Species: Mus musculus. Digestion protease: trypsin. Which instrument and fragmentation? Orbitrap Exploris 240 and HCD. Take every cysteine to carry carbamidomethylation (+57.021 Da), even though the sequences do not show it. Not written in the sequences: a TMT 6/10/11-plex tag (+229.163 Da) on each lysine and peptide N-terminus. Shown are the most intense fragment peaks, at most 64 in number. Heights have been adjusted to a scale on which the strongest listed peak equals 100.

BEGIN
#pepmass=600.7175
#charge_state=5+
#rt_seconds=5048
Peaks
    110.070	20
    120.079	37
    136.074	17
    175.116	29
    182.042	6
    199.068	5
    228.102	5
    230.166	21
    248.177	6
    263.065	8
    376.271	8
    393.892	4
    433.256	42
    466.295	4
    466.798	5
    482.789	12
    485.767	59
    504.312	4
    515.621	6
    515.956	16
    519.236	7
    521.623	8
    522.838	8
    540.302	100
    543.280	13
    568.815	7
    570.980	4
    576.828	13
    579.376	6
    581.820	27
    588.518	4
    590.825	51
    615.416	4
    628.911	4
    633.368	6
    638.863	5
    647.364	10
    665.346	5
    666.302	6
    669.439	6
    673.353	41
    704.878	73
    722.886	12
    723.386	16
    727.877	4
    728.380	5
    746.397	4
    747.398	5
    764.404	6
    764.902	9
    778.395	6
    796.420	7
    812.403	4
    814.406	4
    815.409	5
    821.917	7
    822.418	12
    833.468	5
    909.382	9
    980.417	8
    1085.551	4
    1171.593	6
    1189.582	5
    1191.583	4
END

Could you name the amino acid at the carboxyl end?
R, that is, arginine.

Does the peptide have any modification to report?
Yes, it has oxidation on M9.

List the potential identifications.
{"KYDVDTLDM(+15.99)VFLDHWKDR": 0.99}

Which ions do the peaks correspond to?
immonium H at 110.07 | immonium F at 120.08 | immonium Y at 136.07 | y1 at 175.12 | whole tag at 230.17 | DM(+15.99) internal at 263.07 | b3^2 at 433.26 | b4^2 at 482.79 | y5^2 at 485.77 | b5^2 at 540.30 | y6^2 at 543.28 | b6-H2O^2 at 581.82 | b6^2 at 590.83 | b7^2 at 647.36 | y8^2 at 673.35 | b8^2 at 704.88 | y9^2 at 722.89 | y9^2 M+1 at 723.39 | b9^2 at 778.40 | DHWK internal at 796.42 | y4 at 833.47 | y6 at 1085.55

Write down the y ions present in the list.
y1, y4, y5, y6, y8 and y9.